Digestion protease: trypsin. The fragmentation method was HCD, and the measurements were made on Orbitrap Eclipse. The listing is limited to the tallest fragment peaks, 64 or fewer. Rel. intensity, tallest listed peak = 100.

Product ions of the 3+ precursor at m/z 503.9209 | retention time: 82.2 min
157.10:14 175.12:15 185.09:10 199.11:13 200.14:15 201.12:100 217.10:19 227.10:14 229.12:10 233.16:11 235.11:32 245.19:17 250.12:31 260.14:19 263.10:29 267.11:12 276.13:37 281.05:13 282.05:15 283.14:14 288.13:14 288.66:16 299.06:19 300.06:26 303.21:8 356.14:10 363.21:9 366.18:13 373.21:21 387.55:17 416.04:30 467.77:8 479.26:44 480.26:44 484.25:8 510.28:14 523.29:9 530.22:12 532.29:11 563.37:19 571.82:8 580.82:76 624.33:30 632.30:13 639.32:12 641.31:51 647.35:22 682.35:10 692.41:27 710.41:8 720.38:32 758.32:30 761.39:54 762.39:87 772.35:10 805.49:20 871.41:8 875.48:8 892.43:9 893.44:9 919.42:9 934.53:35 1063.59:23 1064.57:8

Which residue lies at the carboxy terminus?
Arginine, symbol R.

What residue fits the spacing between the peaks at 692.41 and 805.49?
A difference of 113.08 is observed; it matches leucine or isoleucine (L/I), residue mass 113.08.

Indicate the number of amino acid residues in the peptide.
The peptide is 12 residues long.

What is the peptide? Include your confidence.
FDSPEELEFLKR (near certain)

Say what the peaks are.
[(175.12, "y1"), (200.14, "y3-NH3²⁺"), (235.11, "a2"), (263.10, "b2"), (303.21, "y2"), (356.14, "PEE internal"), (387.55, "y9³⁺"), (467.77, "y7²⁺"), (523.29, "y8-H2O²⁺"), (532.29, "y8²⁺"), (563.37, "y4"), (571.82, "y9-H2O²⁺"), (580.82, "y9²⁺"), (624.33, "y10²⁺"), (692.41, "y5"), (805.49, "y6"), (934.53, "y7"), (1063.59, "y8")]